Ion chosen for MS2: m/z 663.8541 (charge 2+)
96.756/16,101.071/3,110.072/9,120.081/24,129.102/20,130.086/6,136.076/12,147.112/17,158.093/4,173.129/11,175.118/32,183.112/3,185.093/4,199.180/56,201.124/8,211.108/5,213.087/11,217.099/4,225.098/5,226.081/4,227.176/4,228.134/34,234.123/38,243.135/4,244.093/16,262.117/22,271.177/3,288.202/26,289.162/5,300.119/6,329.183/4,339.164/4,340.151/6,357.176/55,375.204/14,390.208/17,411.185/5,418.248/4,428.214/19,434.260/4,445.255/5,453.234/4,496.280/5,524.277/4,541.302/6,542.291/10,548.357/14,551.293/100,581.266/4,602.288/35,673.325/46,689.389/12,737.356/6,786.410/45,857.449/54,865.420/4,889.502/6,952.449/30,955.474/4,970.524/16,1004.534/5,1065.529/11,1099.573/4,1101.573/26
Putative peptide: INELAIAPDSQR (confidence 0.99)
Modified residues: none
Precursor error: -0.2 ppm
Source protein: Structural maintenance of chromosomes protein 3 (TRIADDRAFT_64300, B3S903)
Residues: 131-142
Precursor neutral mass: 1325.694 Da
Assigned peaks: 101.07 = immonium Q | 158.09 = y(1)-NH3 | 175.12 = y(1) | 211.11 = b(2)-NH3 | 228.13 = b(2) | 300.12 = internal-PDS | 329.18 = a(3) | 339.16 = b(3)-H2O | 340.15 = b(3)-NH3 | 357.18 = b(3) | 390.21 = y(3) | 428.21 = internal-NELA | 453.23 = b(4)-NH3 | 541.30 = b(5) | 602.29 = y(5) | 673.33 = y(6) | 786.41 = y(7) | 857.45 = y(8) | 970.52 = y(9) | 1099.57 = y(10)

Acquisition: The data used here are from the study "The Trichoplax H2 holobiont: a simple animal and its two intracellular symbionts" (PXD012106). Sample from Trichoplax sp. H2. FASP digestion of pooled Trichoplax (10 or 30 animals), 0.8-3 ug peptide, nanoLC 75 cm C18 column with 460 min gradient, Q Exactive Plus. Sample details: material: whole animals. The proteins were cleaved with trypsin. Peptide fragmentation: HCD.